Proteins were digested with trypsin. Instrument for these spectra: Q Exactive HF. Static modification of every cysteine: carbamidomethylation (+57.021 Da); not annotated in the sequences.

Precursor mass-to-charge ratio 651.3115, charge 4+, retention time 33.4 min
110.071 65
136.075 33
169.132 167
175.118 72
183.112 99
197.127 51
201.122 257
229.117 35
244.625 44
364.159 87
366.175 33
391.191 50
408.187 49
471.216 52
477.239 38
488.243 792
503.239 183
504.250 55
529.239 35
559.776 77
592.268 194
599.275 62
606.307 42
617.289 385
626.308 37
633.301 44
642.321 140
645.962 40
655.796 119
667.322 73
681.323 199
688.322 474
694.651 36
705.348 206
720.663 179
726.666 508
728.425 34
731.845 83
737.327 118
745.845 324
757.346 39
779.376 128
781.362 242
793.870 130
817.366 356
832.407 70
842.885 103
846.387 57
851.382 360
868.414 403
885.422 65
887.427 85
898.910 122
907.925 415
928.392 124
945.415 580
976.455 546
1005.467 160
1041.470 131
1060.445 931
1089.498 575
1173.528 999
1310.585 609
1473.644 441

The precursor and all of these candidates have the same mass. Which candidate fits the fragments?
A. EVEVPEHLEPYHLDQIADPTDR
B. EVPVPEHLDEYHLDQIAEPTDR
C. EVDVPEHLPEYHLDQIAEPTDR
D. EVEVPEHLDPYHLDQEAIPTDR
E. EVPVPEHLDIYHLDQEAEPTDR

E. Matches among the b and y ions: 6 for A, 13 for B, 8 for C, 5 for D and 22 for E.

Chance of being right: 99%
Peak labels: 175.118 y1, 391.191 y3, 488.243 y4, 244.625 y4++, 617.289 y5, 688.322 y6, 817.366 y7, 945.415 y8, 1060.445 y9, 1173.528 y10, 1310.585 y11, 655.796 y11++, 1473.644 y12, 737.327 y12++, 793.870 y13++, 851.382 y14++, 907.925 y15++, 976.455 y16++, 1089.498 y18++, 726.666 y18+++, 229.117 b2, 477.239 b12+++, 471.216 y4-NH3, 599.275 y5-H2O, 928.392 y8-NH3, 898.910 y15-H2O++, 201.122 a2, 169.132 int VP-CO, 197.127 int VP, 364.159 int PEH, 366.175 int HLD, 529.239 int DIYH, 592.268 int PEHLD, 705.348 int PEHLDI, 110.071 H immonium, 136.075 Y immonium